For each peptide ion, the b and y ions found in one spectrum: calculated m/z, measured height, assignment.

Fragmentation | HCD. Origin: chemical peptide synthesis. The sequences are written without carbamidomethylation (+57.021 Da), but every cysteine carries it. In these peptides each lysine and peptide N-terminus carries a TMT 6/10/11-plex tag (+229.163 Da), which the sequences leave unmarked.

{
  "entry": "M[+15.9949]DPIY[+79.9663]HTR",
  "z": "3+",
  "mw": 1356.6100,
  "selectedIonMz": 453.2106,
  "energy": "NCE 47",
  "mz_values": [175.119, 207.116, 276.167, 328.631, 377.206, 385.173, 413.226, 433.700, 492.233, 589.285, 656.255, 769.339, 866.392],
  "intensity_values": [999, 190, 769, 90, 320, 20, 569, 30, 859, 90, 809, 220, 40],
  "ion": ["y1", "y3^2+", "y2", "y4^2+", "b1", "y5^2+", "y3", "y6^2+", "b2", "b3", "y4", "y5", "y6"]
}

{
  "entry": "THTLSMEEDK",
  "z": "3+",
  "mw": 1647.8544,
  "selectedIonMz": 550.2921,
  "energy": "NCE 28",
  "mz_values": [234.642, 246.155, 285.166, 310.676, 331.218, 341.708, 375.198, 376.276, 385.224, 440.718, 450.744, 468.277, 484.234, 491.303, 515.265, 540.776, 569.324, 579.787, 620.345, 637.300, 682.409, 749.388, 769.441, 880.428, 900.481, 967.460, 1029.524, 1080.544],
  "intensity_values": [40, 30, 450, 10, 20, 320, 40, 400, 999, 80, 130, 160, 40, 549, 549, 20, 170, 200, 559, 70, 130, 370, 100, 120, 30, 230, 20, 20],
  "ion": ["b2^2+", "y2^2+", "b3^2+", "y3^2+", "b1", "b4^2+", "y4^2+", "y1", "b5^2+", "y5^2+", "b6^2+", "b2", "y6^2+", "y2", "b7^2+", "y7^2+", "b3", "b8^2+", "y3", "b9^2+", "b4", "y4", "b5", "y5", "b6", "y6", "b7", "y7"]
}

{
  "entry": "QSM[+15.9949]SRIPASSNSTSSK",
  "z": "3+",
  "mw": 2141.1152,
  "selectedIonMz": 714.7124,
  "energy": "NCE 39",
  "mz_values": [358.229, 376.276, 418.218, 445.261, 463.308, 550.340, 558.805, 592.296, 597.812, 651.387, 732.404, 738.419, 775.920, 852.462, 892.954, 939.494, 1026.526, 1194.616],
  "intensity_values": [666, 500, 458, 83, 541, 999, 83, 166, 333, 666, 624, 500, 541, 375, 291, 333, 166, 375],
  "ion": ["b1", "y1", "b5^2+", "b2", "y2", "y3", "b8^2+", "b3", "y10^2+", "y4", "y12^2+", "y5", "y13^2+", "y6", "y15^2+", "y7", "y8", "y10"]
}

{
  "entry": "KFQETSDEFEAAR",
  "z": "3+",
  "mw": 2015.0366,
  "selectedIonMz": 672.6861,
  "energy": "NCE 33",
  "mz_values": [175.119, 294.218, 317.193, 367.752, 431.781, 496.302, 546.826, 587.428, 590.342, 593.304, 647.856, 712.377, 722.347, 785.911, 837.374, 850.433, 885.951, 921.470, 924.406, 1025.453, 1154.496],
  "intensity_values": [533, 200, 400, 133, 333, 533, 266, 67, 133, 266, 999, 999, 533, 466, 133, 666, 266, 200, 200, 266, 67],
  "ion": ["y1", "b1^2+", "y3", "b2^2+", "b3^2+", "b4^2+", "b5^2+", "b1", "b6^2+", "y5", "b7^2+", "b8^2+", "y6", "b9^2+", "y7", "b10^2+", "b11^2+", "b12^2+", "y8", "y9", "y10"]
}

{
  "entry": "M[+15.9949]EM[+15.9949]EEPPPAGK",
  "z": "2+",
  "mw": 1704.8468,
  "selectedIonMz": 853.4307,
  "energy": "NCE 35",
  "mz_values": [349.724, 376.276, 377.206, 398.250, 433.297, 504.334, 506.248, 601.387, 698.440, 795.493, 911.369, 924.535, 1053.578, 1200.613, 1329.656],
  "intensity_values": [30, 70, 50, 50, 110, 20, 50, 170, 320, 999, 90, 60, 30, 10, 10],
  "ion": ["y5^2+", "y1", "b1", "y6^2+", "y2", "y3", "b2", "y4", "y5", "y6", "b5", "y7", "y8", "y9", "y10"]
}

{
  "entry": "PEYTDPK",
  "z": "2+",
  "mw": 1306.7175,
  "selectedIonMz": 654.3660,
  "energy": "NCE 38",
  "mz_values": [376.276, 456.266, 473.328, 588.355, 619.329, 689.403, 720.377, 835.404, 932.456],
  "intensity_values": [999, 20, 170, 60, 50, 20, 20, 70, 380],
  "ion": ["y1", "b2", "y2", "y3", "b3", "y4", "b4", "b5", "b6"]
}

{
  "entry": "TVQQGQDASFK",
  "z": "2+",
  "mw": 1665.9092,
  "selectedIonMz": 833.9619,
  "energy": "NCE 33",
  "mz_values": [331.218, 376.276, 430.286, 523.344, 558.345, 610.376, 668.857, 681.413, 686.403, 743.425, 796.440, 871.484, 924.499, 981.520, 986.510, 1057.548, 1109.579, 1144.580, 1237.637, 1291.648, 1336.706],
  "intensity_values": [609, 559, 619, 270, 569, 320, 10, 999, 390, 110, 260, 170, 90, 450, 669, 130, 200, 130, 220, 90, 160],
  "ion": ["b1", "y1", "b2", "y2", "b3", "y3", "y10^2+", "y4", "b4", "b5", "y5", "b6", "y6", "y7", "b7", "b8", "y8", "b9", "y9", "b10", "y10"]
}

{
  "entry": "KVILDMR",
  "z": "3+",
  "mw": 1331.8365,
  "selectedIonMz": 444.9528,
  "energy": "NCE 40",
  "mz_values": [175.119, 294.218, 306.159, 343.752, 400.294, 421.186, 456.836, 514.349, 534.270, 587.428, 647.354, 686.497, 746.423],
  "intensity_values": [280, 130, 999, 160, 170, 10, 60, 300, 20, 20, 20, 10, 30],
  "ion": ["y1", "b1^2+", "y2", "b2^2+", "b3^2+", "y3", "b4^2+", "b5^2+", "y4", "b1", "y5", "b2", "y6"]
}

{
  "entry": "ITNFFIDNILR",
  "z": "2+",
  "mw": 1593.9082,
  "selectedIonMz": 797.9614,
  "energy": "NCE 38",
  "mz_values": [175.119, 288.203, 343.254, 401.287, 444.302, 515.330, 558.345, 630.357, 705.413, 743.441, 852.482, 890.509, 965.566, 1037.578, 1080.593, 1151.621, 1194.636, 1252.668, 1307.720],
  "intensity_values": [689, 100, 509, 70, 160, 999, 240, 50, 280, 40, 200, 50, 40, 40, 140, 50, 70, 100, 10],
  "ion": ["y1", "y2", "b1", "y3", "b2", "y4", "b3", "y5", "b4", "y6", "b5", "y7", "b6", "y8", "b7", "y9", "b8", "y10", "b9"]
}

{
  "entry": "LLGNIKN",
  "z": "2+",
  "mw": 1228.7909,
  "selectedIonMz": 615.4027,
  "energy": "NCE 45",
  "mz_values": [133.061, 343.254, 456.338, 490.319, 513.360, 603.403, 627.403, 717.446, 740.487, 774.467, 887.551],
  "intensity_values": [230, 999, 390, 400, 150, 220, 609, 120, 150, 130, 140],
  "ion": ["y1", "b1", "b2", "y2", "b3", "y3", "b4", "y4", "b5", "y5", "y6"]
}

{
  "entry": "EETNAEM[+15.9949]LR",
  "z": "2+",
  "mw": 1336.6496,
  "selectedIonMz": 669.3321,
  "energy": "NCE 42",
  "mz_values": [175.119, 288.203, 359.213, 435.238, 488.255, 589.303, 703.346, 774.383, 850.409, 903.426, 979.451, 1050.461],
  "intensity_values": [999, 290, 450, 30, 400, 250, 639, 539, 10, 589, 20, 20],
  "ion": ["y1", "y2", "b1", "y3", "b2", "b3", "b4", "b5", "y7", "b6", "y8", "b7"]
}

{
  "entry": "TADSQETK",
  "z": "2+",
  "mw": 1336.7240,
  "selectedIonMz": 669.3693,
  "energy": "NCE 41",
  "mz_values": [331.218, 376.276, 402.255, 477.323, 517.282, 604.314, 606.366, 732.373, 821.457, 861.415, 936.484, 962.463, 1007.521],
  "intensity_values": [340, 360, 100, 420, 999, 80, 100, 80, 629, 290, 80, 70, 130],
  "ion": ["b1", "y1", "b2", "y2", "b3", "b4", "y3", "b5", "y5", "b6", "y6", "b7", "y7"]
}

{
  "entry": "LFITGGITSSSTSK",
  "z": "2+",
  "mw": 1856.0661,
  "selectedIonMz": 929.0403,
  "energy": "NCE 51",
  "mz_values": [343.254, 376.276, 463.308, 490.323, 564.355, 603.407, 651.387, 704.454, 738.419, 761.476, 818.497, 825.452],
  "intensity_values": [999, 100, 90, 529, 30, 110, 20, 40, 10, 50, 70, 10],
  "ion": ["b1", "y1", "y2", "b2", "y3", "b3", "y4", "b4", "y5", "b5", "b6", "y6"]
}